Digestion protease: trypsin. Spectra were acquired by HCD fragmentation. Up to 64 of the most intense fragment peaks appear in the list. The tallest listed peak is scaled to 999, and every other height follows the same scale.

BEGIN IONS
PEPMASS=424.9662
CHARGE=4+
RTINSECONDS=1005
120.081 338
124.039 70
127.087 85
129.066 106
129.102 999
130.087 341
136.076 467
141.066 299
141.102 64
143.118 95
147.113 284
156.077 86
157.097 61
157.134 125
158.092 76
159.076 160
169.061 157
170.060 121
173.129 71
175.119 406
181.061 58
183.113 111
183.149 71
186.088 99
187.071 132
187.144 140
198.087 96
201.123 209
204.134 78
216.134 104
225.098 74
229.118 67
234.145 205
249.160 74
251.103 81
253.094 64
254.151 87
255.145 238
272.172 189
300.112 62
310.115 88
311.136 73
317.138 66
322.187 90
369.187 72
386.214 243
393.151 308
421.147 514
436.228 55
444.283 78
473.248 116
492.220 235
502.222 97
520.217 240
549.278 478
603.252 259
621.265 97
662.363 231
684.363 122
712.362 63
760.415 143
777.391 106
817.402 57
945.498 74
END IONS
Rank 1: EGDHVTIGQC(+57.02)RPLSK, 45% / EGDHVTIGQC(+57.02)RPISK, 45%
Neutral mass: 1695.836 Da
Peak labels for the first candidate: y1-H2O 129.102, y1-NH3 130.087, y1 147.113, a2 159.076, b2-H2O 169.061, b2 187.071, y2-H2O 216.134, y2 234.145, int. GDH 310.115, b6-H2O^2+ 311.136, b4-H2O 421.147, y7-NH3^2+ 436.228, y4 444.283, y8^2+ 473.248, int. GQC(+57.02)R 502.222, b5-H2O 520.217, b6-H2O 621.265, y6 760.415, y8 945.498